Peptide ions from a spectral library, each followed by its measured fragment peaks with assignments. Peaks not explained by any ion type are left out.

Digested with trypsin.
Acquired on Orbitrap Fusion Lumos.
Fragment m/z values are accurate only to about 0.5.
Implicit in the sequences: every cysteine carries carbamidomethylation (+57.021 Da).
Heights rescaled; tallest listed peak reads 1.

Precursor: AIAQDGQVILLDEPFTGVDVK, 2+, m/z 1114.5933
862.52 = 1.00 <y8>; 863.52 = 0.68 <y8 M+1>; 618.31 = 0.65 <y6>; 185.24 = 0.56 <b2>; 1106.52 = 0.49 <y10>;
517.34 = 0.47 <y5>; 157.09 = 0.47 <a2>; 783.45 = 0.46 <b8>; 991.57 = 0.44 <y9>; 1107.51 = 0.39 <y10 M+1>;
361.20 = 0.39 <y3>; 246.23 = 0.38 <y2>; 1219.59 = 0.32 <y11>; 992.50 = 0.29 <y9 M+1>; 1332.65 = 0.28 <y12>;
1446.73 = 0.27 <b14-NH3>; 684.37 = 0.26 <b7>; 256.20 = 0.26 <b3>; 784.36 = 0.25 <b8 M+1>; 471.31 = 0.25 <a5>;
619.44 = 0.23 <y6 M+1>; 667.37 = 0.23 <b7-NH3>; 499.28 = 0.23 <b5>; 974.46 = 0.22 <y9-NH3>; 556.29 = 0.22 <b6>
Conf.: 0.99

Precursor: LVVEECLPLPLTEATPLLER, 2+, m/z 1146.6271
627.40 = 1.00 <y5>; 1449.75 = 0.93 <y13>; 1239.62 = 0.88 <y11>; 213.26 = 0.82 <b2>; 441.17 = 0.57 <b4>;
312.27 = 0.55 <b3>; 185.18 = 0.46 <a2>; 175.21 = 0.44 <y1>; 1029.50 = 0.42 <y9>; 728.35 = 0.42 <y6>;
799.34 = 0.39 <y7>; 570.38 = 0.39 <b5>; 628.42 = 0.38 <y5 M+1>; 730.32 = 0.34 <b6>; 423.32 = 0.29 <b4-H2O>
Conf.: 0.99

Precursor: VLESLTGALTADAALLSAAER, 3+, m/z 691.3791
533.33 = 1.00 <y5>; 646.39 = 0.83 <y6>; 759.44 = 0.35 <y7>; 185.23 = 0.34 <a2>; 446.30 = 0.33 <y4>;
830.46 = 0.27 <y8>; 213.19 = 0.26 <b2>; 647.39 = 0.24 <y6 M+1>; 534.27 = 0.22 <y5 M+1>; 175.15 = 0.19 <y1>;
375.24 = 0.18 <y3>; 760.50 = 0.15 <y7 M+1>; 1016.56 = 0.14 <y10>; 901.59 = 0.13 <y9>; 586.57 = 0.12 <b12++>;
493.51 = 0.12 <b10++>; 771.44 = 0.11 <b8>; 342.29 = 0.11 <b3>; 831.53 = 0.11 <y8 M+1>; 621.83 = 0.11 <b13++>;
484.55 = 0.11 <b10-H2O++>; 884.53 = 0.10 <b9>; 542.35 = 0.09 <b5>; 753.45 = 0.09 <b8-H2O>
Conf.: 0.98

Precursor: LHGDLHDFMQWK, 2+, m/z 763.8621
251.16 = 1.00 <b2>; 110.05 = 0.86 <imm H>; 333.27 = 0.61 <y2>; 159.10 = 0.46 <imm W>; 129.12 = 0.46 <y1-H2O>;
707.39 = 0.43 <y11++>; 223.23 = 0.39 <a2>; 147.24 = 0.38 <y1>; 592.34 = 0.30 <y4>; 423.22 = 0.30 <b4>;
788.38 = 0.23 <b7>; 854.46 = 0.22 <y6>; 308.16 = 0.20 <b3>; 991.49 = 0.20 <y7>; 120.21 = 0.19 <imm F>;
739.42 = 0.19 <y5>; 468.35 = 0.18 <b8++>; 444.33 = 0.18 <y3-NH3>
Conf.: 0.99

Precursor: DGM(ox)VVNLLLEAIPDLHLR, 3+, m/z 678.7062
750.42 = 1.00 <y6>; 615.36 = 0.79 <b6-NH3 or y16-H2O+++>; 751.40 = 0.45 <y6 M+1>; 376.00 = 0.42 <y6++>; 320.23 = 0.41 <b3>;
538.39 = 0.32 <y4>; 175.16 = 0.18 <y1>; 863.49 = 0.17 <y7>; 1063.58 = 0.16 <y9>; 934.53 = 0.16 <y8>;
327.26 = 0.14 <y5++>; 419.21 = 0.14 <b4>; 1064.61 = 0.13 <y9 M+1>; 745.43 = 0.13 <b7>; 539.38 = 0.12 <y4 M+1>;
864.51 = 0.11 <y7 M+1>; 213.21 = 0.11 <y3++>; 935.52 = 0.11 <y8 M+1>; 653.38 = 0.10 <y5>; 1176.66 = 0.10 <y10>;
302.18 = 0.10 <b3-H2O>
Conf.: 0.99